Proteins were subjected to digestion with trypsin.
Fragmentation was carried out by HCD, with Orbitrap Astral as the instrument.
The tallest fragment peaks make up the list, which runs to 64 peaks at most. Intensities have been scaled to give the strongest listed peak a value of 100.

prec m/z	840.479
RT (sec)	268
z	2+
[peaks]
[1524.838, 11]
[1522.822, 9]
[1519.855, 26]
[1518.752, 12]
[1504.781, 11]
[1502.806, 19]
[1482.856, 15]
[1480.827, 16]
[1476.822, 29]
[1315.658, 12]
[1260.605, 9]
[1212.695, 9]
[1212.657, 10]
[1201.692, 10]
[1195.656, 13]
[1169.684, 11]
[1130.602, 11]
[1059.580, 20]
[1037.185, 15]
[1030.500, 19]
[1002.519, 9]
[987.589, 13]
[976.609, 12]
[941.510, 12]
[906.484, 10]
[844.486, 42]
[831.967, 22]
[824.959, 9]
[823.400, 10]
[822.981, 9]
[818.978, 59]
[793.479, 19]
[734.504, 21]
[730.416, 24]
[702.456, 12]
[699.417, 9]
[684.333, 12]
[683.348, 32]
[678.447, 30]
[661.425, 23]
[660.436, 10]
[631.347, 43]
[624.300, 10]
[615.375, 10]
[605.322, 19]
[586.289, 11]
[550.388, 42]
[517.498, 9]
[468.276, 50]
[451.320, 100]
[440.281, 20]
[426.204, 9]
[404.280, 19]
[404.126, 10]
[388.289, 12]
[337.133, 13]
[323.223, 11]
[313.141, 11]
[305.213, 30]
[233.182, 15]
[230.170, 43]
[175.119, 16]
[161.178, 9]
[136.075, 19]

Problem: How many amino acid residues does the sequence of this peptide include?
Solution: 8 residues.

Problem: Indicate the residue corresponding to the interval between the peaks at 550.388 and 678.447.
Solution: The peaks are 128.059 apart, matching glutamine (Q) with residue mass 128.059.

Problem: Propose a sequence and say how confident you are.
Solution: [+304.2071]-YYVR[+0.9840]DQVK[+304.2071]
ID confidence: 90%

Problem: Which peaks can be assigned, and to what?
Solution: {"immonium Y": 136.075, "whole tag": 305.213, "a1": 440.281, "y1": 451.320, "b1": 468.276, "y2": 550.388, "b2": 631.347, "y3-H2O": 660.436, "y3-NH3": 661.425, "y3": 678.447, "b3": 730.416, "y4": 793.479, "precursor-NH3(2+)": 831.967, "b5": 1002.519, "b6": 1130.602, "y7-NH3": 1195.656, "y7": 1212.695}